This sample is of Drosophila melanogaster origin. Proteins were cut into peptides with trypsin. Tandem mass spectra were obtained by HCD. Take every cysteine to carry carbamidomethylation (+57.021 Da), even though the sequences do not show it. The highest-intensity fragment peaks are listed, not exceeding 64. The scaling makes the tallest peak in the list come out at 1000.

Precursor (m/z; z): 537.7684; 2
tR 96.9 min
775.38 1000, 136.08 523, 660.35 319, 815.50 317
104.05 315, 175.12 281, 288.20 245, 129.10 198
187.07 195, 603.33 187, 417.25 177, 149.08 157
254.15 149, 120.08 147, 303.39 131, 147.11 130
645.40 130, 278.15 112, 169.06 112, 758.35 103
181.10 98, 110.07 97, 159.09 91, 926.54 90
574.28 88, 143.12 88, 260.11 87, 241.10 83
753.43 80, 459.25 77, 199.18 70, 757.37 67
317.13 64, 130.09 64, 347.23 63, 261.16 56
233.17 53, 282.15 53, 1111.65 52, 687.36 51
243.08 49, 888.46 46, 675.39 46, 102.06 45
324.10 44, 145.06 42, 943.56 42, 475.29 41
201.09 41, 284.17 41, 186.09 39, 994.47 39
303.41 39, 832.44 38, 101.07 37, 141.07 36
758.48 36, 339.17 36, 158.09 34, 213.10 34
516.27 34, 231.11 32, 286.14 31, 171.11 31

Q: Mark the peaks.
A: {"175.12": "y1 +R", "288.20": "y2 +I", "417.25": "y3 +E", "603.33": "y4 +W", "660.35": "y5 +G", "775.38": "y6 +D", "888.46": "y7 +I", "187.07": "b2 +EG", "158.09": "y1-NH3", "757.37": "y6-H2O", "758.35": "y6-NH3", "169.06": "b2-H2O", "282.15": "b3-H2O", "102.06": "a1", "143.12": "GI-CO internal", "171.11": "GI internal", "286.14": "GID internal", "159.09": "imm W"}

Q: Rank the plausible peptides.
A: EGIDGWEIR
Reliability: almost certain

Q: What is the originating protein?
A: Cytochrome c oxidase subunit 5A, mitochondrial (COX5A, Q94514), residues 51 to 59.

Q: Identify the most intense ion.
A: That peak, m/z 775.38, is y6: the last 6 residues (DGWEIR), charge 1+.

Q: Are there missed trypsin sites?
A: No, none.